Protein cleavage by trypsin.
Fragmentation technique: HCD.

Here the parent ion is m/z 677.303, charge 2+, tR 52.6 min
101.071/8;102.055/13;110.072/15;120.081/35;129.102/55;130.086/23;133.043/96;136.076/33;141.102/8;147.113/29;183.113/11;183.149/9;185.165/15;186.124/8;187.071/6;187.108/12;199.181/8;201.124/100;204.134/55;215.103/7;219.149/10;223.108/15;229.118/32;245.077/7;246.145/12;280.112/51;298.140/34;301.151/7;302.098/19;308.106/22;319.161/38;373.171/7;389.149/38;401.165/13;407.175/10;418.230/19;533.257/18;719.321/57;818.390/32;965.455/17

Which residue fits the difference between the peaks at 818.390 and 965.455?
A difference of 147.065 is observed; it matches phenylalanine (F), residue mass 147.068.

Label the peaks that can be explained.
* 147.11 = y1
* 204.13 = y2
* 319.16 = y3
* 418.23 = y4
* 533.26 = y5
* 719.32 = y7
* 818.39 = y8
* 965.46 = y9
* 229.12 = b2
* 389.15 = b3
* 129.10 = y1-H2O
* 130.09 = y1-NH3
* 186.12 = y2-H2O
* 187.11 = y2-NH3
* 301.15 = y3-H2O
* 201.12 = a2
* 187.07 = int GE
* 215.10 = int DV
* 245.08 = int ED
* 280.11 = int C[Carbamidomethyl]F-CO
* 302.10 = int GED
* 308.11 = int C[Carbamidomethyl]F
* 401.17 = int VGED
* 407.18 = int C[Carbamidomethyl]FV
* 102.06 = immonium E
* 120.08 = immonium F
* 133.04 = immonium C(cam)

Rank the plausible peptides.
DLC[Carbamidomethyl]FVGEDVDGK
ID confidence: 99%